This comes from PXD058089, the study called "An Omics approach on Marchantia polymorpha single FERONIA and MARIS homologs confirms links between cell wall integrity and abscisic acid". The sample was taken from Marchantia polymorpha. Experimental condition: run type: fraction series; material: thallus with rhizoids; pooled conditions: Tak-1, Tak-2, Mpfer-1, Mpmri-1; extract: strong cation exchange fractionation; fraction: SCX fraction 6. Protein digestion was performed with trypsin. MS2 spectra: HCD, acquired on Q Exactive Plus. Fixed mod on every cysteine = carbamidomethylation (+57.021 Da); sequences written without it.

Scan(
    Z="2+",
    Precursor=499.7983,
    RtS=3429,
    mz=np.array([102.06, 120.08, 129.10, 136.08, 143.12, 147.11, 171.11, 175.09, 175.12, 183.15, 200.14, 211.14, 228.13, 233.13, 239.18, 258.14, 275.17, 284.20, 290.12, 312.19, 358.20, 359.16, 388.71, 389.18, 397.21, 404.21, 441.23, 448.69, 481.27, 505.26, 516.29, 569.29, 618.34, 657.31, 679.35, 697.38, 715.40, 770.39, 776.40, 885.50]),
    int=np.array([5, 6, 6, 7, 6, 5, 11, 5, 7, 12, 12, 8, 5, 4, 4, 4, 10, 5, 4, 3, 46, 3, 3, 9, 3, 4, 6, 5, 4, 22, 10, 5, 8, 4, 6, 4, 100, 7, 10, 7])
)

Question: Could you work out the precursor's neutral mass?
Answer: (m/z − 1.00728) × 2 = 997.582 Da.

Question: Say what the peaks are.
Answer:
* 147.11 = y1 +K
* 275.17 = y2 +Q
* 404.21 = y3 +E
* 505.26 = y4 +T
* 618.34 = y5 +I
* 715.40 = y6 +P
* 358.20 = y6^2
* 885.50 = y8 +GI
* 171.11 = b2 +LG
* 284.20 = b3 +I
* 129.10 = y1-18
* 258.14 = y2-17
* 697.38 = y6-18
* 143.12 = a2
* 183.15 = int IP-28
* 211.14 = int IP
* 312.19 = int PIT
* 359.16 = int TEQ
* 441.23 = int PITE
* 569.29 = int PITEQ
* 102.06 = E immonium

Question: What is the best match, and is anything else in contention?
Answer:
1. LGIPITEQK (confidence 0.99)

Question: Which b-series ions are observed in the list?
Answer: b2 and b3.

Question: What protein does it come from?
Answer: Uncharacterized protein (AXG93_1130s1460, A0A176VHK2), residues 214 to 222.